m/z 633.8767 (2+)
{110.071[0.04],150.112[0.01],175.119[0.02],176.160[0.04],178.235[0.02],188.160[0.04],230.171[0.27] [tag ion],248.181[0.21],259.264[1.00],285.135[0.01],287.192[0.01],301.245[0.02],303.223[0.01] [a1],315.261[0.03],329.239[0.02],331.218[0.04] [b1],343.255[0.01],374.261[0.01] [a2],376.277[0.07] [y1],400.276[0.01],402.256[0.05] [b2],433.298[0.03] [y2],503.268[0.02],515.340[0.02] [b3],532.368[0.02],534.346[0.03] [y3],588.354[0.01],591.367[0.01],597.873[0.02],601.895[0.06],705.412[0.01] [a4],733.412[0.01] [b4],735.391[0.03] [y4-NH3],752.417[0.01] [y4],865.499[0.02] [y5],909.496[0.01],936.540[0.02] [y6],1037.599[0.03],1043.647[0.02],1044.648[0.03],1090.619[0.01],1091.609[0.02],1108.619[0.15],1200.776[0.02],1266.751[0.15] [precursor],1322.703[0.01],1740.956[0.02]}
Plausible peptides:
1) [+229.1629]-TALW[+31.9898]TGK[+229.1629] [toss-up]
Measured neutral mass: 1265.739 Da

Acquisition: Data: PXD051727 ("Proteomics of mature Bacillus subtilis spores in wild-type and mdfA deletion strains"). The sample was prepared from Bacillus subtilis PY79. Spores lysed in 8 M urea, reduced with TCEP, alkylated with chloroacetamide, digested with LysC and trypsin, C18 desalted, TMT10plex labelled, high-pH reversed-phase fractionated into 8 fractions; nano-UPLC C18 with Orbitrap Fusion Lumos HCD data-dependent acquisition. Recorded for this sample: strain: PY79; material: mature spores; extract: high pH reversed-phase peptide fraction; fraction: 7. Cleaved with trypsin.